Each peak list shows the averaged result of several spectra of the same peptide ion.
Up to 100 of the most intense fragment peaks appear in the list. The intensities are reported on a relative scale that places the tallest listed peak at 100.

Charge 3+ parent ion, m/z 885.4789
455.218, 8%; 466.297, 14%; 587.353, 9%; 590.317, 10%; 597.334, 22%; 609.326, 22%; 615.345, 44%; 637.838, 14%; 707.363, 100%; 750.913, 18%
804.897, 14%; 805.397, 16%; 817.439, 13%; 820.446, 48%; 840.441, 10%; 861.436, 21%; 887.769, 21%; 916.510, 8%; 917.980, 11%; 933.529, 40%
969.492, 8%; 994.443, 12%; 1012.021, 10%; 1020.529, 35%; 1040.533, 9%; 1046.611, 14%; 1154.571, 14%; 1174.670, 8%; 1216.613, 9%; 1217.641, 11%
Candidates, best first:
  VALMSLPQEANPTQQLLLPSVNYK (probable)
Elemental formula: C119H196N30O36S | Calculated monoisotopic mass: 2653.4149 Da | Explained intensity: 67% | Residues whose order the peaks leave open: V1-L6, P7-E9, P12-Q14, P19-K24
Assigned peaks: {"PTQQ internal": 455.22, "a6": 587.35, "b6-H2O": 597.33, "b6": 615.35, "y6": 707.36, "y13^2": 750.91, "y7": 820.45, "y8-NH3": 916.51, "y8": 933.53, "b9": 969.49, "y18-NH3^2": 1012.02, "y18^2": 1020.53, "b10": 1040.53, "y9": 1046.61, "b11": 1154.57, "y10": 1174.67}

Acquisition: The sample comes from Zea mays. Fragmentation was carried out by CID.